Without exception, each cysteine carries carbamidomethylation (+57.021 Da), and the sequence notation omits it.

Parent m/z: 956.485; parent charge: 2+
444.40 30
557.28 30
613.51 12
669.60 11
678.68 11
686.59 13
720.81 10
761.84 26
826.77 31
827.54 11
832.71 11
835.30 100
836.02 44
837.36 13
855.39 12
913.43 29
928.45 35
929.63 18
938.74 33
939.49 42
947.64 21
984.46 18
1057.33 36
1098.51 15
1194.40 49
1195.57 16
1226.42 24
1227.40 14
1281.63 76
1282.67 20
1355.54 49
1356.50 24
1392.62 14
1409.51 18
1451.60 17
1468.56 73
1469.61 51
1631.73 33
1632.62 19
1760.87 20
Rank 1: IEFLQSHENQEIYQK[Label:13C(6)] - 0.99
Formula: C79[13C]6H128N22O28
Monoisotopic mass: 1910.9470 Da
Bond coverage: 12 of 14
Assignments: 444.40 -> y3, 557.28 -> y4, 686.59 -> y5, 761.84 -> y12^2, 835.30 -> y13^2, 837.36 -> b7-H2O, 855.39 -> b7, 928.45 -> y7, 929.63 -> y7 isotope, 947.64 -> precursor-H2O^2, 984.46 -> b8, 1057.33 -> y8, 1098.51 -> b9, 1194.40 -> y9, 1195.57 -> y9 isotope, 1226.42 -> b10, 1227.40 -> b10 isotope, 1281.63 -> y10, 1282.67 -> y10 isotope, 1355.54 -> b11, 1356.50 -> b11 isotope, 1392.62 -> y11-NH3, 1409.51 -> y11, 1451.60 -> b12-NH3, 1468.56 -> b12, 1469.61 -> b12 isotope, 1631.73 -> b13, 1632.62 -> b13 isotope

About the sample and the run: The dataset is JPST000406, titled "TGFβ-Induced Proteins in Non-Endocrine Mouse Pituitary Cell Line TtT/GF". Sample origin: Mus musculus. Sample conditions: strain: TtT/GF; material: cultured cells; silac mix: vehicle (light) and SB431542 TGFβ receptor I inhibitor (heavy); fraction: fraction 5. Protease: trypsin. Note that the instrument was LTQ Orbitrap. Fragment tolerance: 0.5 m/z.